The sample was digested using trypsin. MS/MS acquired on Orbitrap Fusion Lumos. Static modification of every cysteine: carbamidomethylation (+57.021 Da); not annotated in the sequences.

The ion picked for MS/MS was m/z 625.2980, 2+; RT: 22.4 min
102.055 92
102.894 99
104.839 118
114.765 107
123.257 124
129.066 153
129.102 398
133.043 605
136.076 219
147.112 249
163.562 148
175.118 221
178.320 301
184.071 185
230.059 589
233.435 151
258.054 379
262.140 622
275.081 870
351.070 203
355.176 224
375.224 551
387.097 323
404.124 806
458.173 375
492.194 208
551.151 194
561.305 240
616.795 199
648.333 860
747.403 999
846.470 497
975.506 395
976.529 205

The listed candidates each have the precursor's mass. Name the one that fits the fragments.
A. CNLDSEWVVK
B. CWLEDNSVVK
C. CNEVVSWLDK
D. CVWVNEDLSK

CNEVVSWLDK, choice C.

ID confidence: 99%
Peak labels:
- y1, 147.112
- y2, 262.140
- y3, 375.224
- y4, 561.305
- y5, 648.333
- y6, 747.403
- y7, 846.470
- y8, 975.506
- b2, 275.081
- b3, 404.124
- y1-H2O, 129.102
- b2-NH3, 258.054
- b3-NH3, 387.097
- a1, 133.043
- Imm-E, 102.055